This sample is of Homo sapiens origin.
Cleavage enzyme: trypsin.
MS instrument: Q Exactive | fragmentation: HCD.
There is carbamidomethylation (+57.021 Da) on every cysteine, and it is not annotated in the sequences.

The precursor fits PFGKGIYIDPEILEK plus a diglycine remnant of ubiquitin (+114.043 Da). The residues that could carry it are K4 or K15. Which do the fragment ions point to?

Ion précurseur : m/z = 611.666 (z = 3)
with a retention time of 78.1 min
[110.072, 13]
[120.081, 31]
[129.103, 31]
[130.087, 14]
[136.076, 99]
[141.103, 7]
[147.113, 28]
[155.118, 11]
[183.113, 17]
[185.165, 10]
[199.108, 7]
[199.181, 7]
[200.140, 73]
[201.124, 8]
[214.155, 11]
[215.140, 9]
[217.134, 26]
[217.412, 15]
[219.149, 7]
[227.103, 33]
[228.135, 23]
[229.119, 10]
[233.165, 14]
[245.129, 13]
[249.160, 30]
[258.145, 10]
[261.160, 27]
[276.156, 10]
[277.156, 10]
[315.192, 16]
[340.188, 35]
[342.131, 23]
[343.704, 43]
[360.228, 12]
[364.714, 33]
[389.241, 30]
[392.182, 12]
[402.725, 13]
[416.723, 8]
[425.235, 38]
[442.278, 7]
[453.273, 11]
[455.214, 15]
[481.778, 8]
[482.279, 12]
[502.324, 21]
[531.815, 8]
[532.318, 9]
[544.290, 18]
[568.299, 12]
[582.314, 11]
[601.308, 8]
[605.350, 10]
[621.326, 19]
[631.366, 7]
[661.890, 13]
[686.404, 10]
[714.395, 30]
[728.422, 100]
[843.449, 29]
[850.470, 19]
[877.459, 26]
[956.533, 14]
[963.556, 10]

The modification is located at K4, i.e. PFGK[GG]GIYIDPEILEK. y6 2+ at 364.714, y3 at 389.241 and y6 at 728.422: consistent with K4, not with K15.

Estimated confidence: 99%
Annotation: 147.113 is y1; 276.156 is y2; 389.241 is y3; 502.324 is y4; 631.366 is y5; 728.422 is y6; 364.714 is y6 2+; 843.449 is y7; 956.533 is y8; 245.129 is b2; 544.290 is b4; 601.308 is b5; 714.395 is b6; 877.459 is b7; 129.103 is y1-H2O; 130.087 is y1-NH3; 258.145 is y2-H2O; 217.134 is a2; 686.404 is a6; 199.108 is internal PE-CO; 201.124 is internal ID-CO; 227.103 is internal PE; 229.119 is internal ID; 249.160 is internal IY-CO; 277.156 is internal IY; 340.188 is internal PEI; 342.131 is internal DPE; 392.182 is internal YID; 453.273 is internal PEIL; 455.214 is internal IDPE; 582.314 is internal PEILE; 120.081 is immonium F; 136.076 is immonium Y